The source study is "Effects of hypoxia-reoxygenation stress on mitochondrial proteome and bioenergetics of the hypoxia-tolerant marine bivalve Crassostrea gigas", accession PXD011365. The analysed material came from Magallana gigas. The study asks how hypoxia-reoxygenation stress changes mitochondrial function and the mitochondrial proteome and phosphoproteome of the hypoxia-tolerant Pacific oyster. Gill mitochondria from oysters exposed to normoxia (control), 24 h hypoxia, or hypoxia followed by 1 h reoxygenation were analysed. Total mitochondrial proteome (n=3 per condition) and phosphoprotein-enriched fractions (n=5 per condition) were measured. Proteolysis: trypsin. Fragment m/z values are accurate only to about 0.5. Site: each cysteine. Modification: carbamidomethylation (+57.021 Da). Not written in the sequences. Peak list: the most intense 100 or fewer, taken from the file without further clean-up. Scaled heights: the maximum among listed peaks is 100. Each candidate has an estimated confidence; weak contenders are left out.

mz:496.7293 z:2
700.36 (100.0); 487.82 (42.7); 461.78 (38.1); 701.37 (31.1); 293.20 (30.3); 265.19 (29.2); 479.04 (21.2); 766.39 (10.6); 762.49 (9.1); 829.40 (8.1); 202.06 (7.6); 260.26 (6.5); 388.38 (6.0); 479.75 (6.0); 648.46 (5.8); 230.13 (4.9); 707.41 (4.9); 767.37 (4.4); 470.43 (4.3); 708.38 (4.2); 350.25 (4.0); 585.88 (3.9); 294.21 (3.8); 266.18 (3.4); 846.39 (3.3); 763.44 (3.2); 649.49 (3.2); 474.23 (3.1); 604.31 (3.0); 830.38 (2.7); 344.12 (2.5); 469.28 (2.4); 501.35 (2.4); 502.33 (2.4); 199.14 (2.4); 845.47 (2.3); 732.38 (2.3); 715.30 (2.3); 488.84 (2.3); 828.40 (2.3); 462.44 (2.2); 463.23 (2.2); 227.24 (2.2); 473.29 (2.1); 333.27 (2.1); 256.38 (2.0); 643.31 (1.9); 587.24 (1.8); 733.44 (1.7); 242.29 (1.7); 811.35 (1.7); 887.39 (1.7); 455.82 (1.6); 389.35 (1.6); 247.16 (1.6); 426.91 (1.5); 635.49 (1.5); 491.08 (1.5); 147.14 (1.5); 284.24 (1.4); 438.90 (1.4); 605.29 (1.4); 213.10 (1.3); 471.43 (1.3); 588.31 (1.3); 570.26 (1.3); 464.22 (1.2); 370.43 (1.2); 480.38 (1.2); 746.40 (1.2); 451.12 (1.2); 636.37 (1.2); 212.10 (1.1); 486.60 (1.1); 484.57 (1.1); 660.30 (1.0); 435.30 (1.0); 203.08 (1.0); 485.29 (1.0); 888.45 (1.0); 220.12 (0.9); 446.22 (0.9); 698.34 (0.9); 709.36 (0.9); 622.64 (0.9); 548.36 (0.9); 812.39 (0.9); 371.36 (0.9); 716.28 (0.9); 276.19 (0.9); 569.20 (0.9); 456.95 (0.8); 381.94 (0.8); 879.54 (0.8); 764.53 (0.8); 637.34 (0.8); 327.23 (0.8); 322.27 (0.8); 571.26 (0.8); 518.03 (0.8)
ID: YEGFYWK (95%)
PTMs: none
Elemental formula: C51H61N9O12
Calculated mass: 991.4440 Da
Precursor mass error: +0.1 ppm
Bond coverage: 5 of 6
Precursor neutral mass: 991.444 Da
Order taken from the database: F4-Y5
Assigned peaks: 700.36 y5, 487.82 p-H2O++, 701.37 y5 M+1, 293.20 b2, 265.19 a2, 829.40 y6, 350.25 b3, 846.39 b6, 830.38 y6 M+1, 469.28 a4, 828.40 b6-H2O, 333.27 y2